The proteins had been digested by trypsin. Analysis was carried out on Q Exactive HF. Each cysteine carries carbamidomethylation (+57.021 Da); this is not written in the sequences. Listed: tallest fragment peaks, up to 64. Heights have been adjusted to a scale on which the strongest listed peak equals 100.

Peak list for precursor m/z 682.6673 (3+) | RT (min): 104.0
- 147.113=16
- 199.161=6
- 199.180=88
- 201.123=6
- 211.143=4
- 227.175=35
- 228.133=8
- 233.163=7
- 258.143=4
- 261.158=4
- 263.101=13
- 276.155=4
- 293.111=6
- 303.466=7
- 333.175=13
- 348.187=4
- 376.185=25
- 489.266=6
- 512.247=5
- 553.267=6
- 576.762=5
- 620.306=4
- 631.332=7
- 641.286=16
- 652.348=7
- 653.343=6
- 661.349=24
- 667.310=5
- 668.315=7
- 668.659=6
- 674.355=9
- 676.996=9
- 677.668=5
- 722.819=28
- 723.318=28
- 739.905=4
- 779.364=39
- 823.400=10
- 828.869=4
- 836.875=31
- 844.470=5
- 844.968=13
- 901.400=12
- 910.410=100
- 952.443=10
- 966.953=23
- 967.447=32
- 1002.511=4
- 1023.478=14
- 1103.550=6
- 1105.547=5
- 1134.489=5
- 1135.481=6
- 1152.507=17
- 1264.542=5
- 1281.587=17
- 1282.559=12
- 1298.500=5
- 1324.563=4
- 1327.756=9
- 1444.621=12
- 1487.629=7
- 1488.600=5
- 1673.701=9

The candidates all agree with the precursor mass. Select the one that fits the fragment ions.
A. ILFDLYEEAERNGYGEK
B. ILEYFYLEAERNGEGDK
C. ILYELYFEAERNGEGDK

(A)
Matching b and y ions: 21 for A, 4 for B and 5 for C.

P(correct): 99%
Identified fragments: 147.113: y1, 199.180: a2, 227.175: b2, 233.163: LF-CO internal, 258.143: y2-H2O, 261.158: LF internal, 263.101: FD internal, 276.155: y2, 293.111: YE internal, 333.175: y3, 376.185: LFD internal, 489.266: b4, 512.247: y9^2+, 553.267: y5, 576.762: y10^2+, 641.286: y11^2+, 667.310: y6, 676.996: parent-NH3^3+, 722.819: y12^2+, 723.318: y12^2+ iso1, 779.364: y13^2+, 823.400: y7, 836.875: y14^2+, 901.400: y15-H2O^2+, 910.410: y15^2+, 952.443: y8, 966.953: y16^2+, 967.447: y16^2+ iso1, 1023.478: y9, 1135.481: y10-NH3, 1152.507: y10, 1264.542: y11-NH3, 1281.587: y11, 1444.621: y12